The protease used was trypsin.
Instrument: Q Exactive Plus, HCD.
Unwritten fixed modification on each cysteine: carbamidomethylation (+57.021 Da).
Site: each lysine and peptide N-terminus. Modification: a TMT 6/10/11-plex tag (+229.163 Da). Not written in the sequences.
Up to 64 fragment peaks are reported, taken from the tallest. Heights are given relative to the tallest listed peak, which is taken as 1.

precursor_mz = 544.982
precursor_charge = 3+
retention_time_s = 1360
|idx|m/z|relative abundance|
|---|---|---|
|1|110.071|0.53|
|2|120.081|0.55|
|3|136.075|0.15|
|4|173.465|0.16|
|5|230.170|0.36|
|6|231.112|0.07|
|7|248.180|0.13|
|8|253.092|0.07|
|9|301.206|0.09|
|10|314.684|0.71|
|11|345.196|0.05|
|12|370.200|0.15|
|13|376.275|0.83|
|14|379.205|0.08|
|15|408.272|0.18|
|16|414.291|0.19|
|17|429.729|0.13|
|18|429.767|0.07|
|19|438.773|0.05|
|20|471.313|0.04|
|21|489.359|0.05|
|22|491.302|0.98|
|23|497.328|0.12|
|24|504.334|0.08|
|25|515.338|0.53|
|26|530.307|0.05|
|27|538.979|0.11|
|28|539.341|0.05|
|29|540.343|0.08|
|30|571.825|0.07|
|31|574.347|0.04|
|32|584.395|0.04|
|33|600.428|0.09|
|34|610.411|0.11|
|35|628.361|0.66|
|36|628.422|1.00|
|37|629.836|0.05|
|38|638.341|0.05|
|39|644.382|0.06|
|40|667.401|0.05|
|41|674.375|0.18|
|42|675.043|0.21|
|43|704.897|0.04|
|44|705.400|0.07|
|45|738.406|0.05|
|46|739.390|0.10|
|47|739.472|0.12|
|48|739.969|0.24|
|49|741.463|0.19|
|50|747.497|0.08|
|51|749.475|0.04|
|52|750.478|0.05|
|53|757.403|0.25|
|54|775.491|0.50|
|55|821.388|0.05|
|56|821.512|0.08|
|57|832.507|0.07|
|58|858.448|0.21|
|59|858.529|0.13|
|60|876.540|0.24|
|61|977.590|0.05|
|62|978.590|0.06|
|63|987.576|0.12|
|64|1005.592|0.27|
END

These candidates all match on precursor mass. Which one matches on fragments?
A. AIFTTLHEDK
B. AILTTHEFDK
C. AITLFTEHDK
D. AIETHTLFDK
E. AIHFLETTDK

AITLFTEHDK, labeled C. Ion matches (b and y): 8 for A, 6 for B, 15 for C, 6 for D and 5 for E.

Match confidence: high, 99%
Ions assigned: H immonium at 110.071, F immonium at 120.081, tag ion at 230.170, HD internal at 253.092, b1 at 301.206, y3++ at 314.684, y4-H2O++ at 370.200, y1 at 376.275, y4++ at 379.205, b2 at 414.291, y5++ at 429.729, y2 at 491.302, b3-H2O at 497.328, b3 at 515.338, p-H2O+++ at 538.979, b8++ at 571.825, a4 at 600.428, b4-H2O at 610.411, y3 at 628.361, b4 at 628.422, y4-H2O at 739.390, a5 at 747.497, y4 at 757.403, b5 at 775.491, y5 at 858.448, b6-H2O at 858.529, b6 at 876.540, b7-H2O at 987.576